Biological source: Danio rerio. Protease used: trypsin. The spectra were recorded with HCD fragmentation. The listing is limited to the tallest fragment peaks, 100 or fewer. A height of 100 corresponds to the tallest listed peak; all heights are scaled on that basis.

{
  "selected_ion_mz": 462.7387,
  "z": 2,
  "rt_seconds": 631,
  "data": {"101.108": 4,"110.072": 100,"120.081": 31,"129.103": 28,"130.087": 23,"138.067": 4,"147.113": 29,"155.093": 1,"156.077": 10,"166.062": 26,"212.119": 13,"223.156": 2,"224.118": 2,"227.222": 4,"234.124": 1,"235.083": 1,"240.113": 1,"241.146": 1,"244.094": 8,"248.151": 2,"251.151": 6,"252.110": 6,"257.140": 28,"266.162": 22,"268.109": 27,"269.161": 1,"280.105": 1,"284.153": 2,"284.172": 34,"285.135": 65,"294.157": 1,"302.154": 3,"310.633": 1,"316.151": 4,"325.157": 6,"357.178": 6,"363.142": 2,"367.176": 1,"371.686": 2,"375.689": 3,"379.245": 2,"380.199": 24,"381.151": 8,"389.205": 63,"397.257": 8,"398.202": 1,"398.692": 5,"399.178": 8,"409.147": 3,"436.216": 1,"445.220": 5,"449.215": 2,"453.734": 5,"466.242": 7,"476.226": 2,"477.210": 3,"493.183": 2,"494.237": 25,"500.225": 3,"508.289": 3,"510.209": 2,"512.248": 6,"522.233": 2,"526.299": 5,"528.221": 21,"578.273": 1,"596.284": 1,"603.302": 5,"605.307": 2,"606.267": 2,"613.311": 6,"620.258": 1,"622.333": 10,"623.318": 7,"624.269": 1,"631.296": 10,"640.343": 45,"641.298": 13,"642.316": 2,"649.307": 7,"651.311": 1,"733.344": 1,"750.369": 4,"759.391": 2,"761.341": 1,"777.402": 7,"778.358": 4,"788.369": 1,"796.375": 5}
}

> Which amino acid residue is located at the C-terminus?
Lysine, symbol K.

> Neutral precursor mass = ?
923.463 Da. Working: subtract the proton mass 1.00728 from the m/z, then multiply by 2.

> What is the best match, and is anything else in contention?
FHNEIHK
Conf.: firm

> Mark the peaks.
immonium H at 110.072; b2 at 285.135; y6²⁺ at 389.205; y5 at 640.343; y2 at 284.172; immonium F at 120.081; y1 at 147.113; y1-H2O at 129.103; a2 at 257.140; int. HNEI at 494.237; y6-H2O²⁺ at 380.199; y1-NH3 at 130.087; y2-H2O at 266.162; b4 at 528.221; y5-H2O at 622.333; b3 at 399.178; y3 at 397.257; int. NE at 244.094; int. HNE at 381.151; y6 at 777.402; y5-NH3 at 623.318; int. NEI at 357.178; int. HN at 252.110; int. IH at 251.151; y4 at 526.299; precursor-H2O²⁺ at 453.734; immonium K at 101.108; b6 at 778.358; a6 at 750.369; y4-H2O at 508.289; a4 at 500.225; y3-H2O at 379.245; int. HNE-H2O at 363.142; int. IH-CO at 223.156; b4-H2O at 510.209; y6-H2O at 759.391; b6-NH3 at 761.341

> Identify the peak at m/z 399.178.
The m/z 399.178 peak is b3, meaning the first 3 residues (FHN), charge 1+.

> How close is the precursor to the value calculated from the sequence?
Computed m/z 462.7380, giving +1.6 ppm error.

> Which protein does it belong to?
Tudor domain-containing 6 (tdrd6, F1R237), residues 1098 to 1104; number of other genes with the same peptide: 1.

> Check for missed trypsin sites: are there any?
The peptide contains none.